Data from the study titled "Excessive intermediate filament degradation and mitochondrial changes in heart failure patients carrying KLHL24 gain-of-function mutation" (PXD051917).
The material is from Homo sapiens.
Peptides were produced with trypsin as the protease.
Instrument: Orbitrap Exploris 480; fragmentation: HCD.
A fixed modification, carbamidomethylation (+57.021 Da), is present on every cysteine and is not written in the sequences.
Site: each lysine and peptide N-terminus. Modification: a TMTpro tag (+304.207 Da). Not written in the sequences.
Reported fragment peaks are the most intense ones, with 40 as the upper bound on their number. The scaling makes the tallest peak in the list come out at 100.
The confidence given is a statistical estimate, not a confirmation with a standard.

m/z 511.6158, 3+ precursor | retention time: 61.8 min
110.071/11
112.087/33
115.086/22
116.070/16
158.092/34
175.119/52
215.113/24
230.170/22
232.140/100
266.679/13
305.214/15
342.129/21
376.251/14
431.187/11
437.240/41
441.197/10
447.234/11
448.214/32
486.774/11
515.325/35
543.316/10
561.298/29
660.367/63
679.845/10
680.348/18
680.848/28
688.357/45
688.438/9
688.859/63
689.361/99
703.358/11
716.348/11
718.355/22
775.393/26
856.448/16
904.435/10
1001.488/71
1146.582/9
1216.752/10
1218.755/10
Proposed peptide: ARPEDVISEGR
Conf.: firm, 99%
PTMs: only the fixed ones
Elemental formula: C58[13C]7H110N18[15N]2O22
Precursor mass error: -1.5 ppm
Matched intensity: 61%
Bond coverage: 9 of 10
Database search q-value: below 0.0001
Taxon: Homo sapiens
Residues the ladder does not order: S8-E9
Identified fragments:
110.071/11 (unknown)
112.087/33 (Imm-R-NH3)
115.086/22 (unknown)
116.070/16 (unknown)
158.092/34 (y1-NH3)
175.119/52 (y1)
215.113/24 (y2-NH3)
230.170/22 (unknown)
232.140/100 (y2)
266.679/13 (b2++)
305.214/15 (intact tag)
342.129/21 (internal PED)
376.251/14 (b1)
431.187/11 (y4-NH3)
437.240/41 (b5++)
441.197/10 (internal PEDV)
447.234/11 (unknown)
448.214/32 (y4)
486.774/11 (b6++)
515.325/35 (b2-NH3)
543.316/10 (b7++)
561.298/29 (y5)
660.367/63 (y6)
679.845/10 (unknown)
680.348/18 (unknown)
680.848/28 (unknown)
688.357/45 (unknown)
688.438/9 (unknown)
688.859/63 (unknown)
689.361/99 (unknown)
703.358/11 (unknown)
716.348/11 (unknown)
718.355/22 (unknown)
775.393/26 (y7)
856.448/16 (b5-NH3)
904.435/10 (y8)
1001.488/71 (y9)
1146.582/9 (unknown)
1216.752/10 (unknown)
1218.755/10 (unknown)